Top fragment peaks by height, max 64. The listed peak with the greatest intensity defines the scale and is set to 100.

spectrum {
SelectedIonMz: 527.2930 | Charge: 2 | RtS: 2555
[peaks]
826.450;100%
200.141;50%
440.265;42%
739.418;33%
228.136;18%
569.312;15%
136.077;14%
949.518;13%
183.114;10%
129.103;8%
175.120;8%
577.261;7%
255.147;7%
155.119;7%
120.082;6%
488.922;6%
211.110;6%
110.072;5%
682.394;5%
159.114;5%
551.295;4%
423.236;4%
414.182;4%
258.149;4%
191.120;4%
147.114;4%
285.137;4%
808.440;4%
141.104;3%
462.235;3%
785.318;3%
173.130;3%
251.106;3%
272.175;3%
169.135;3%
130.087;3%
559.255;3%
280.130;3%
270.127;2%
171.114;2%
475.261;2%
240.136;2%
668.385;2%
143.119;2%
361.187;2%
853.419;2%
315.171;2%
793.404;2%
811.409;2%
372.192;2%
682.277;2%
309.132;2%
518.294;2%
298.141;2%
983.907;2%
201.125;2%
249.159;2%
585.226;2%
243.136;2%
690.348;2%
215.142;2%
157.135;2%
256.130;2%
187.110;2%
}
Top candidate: NLSGIEPAPR 0.99
PTMs: none | Chemical formula: C45H76N14O15 | Monoisotopic mass: 1052.5615 Da | Mass error: +9.5 ppm | Intensity explained: 70% | Backbone bonds with an ion: 7 of 9 | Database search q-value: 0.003 | Neutral mass: 1052.571 Da | Termini: one end was not made by the enzyme | Residues whose order the peaks leave open: N1-L2, P7-A8
Identified fragments:
internal GI-CO: 143.119
internal GI: 171.114
internal LS-CO: 173.130
y1+: 175.120
internal LS-H2O: 183.114
a2+: 200.141
internal LS: 201.125
b2-NH3+: 211.110
internal IE-CO: 215.142
b2+: 228.136
internal LSG-H2O: 240.136
internal IE: 243.136
y2-NH3+: 255.147
internal LSG: 258.149
y2+: 272.175
b3-NH3+: 298.141
b3+: 315.171
b4+: 372.192
y4-NH3+: 423.236
y4+: 440.265
precursor-H2O++: 518.294
y5-H2O+: 551.295
y5+: 569.312
y6+: 682.394
y7+: 739.418
y8-H2O+: 808.440
y8+: 826.450

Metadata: The protease here was trypsin. Which instrument and fragmentation? Orbitrap Fusion Lumos and HCD.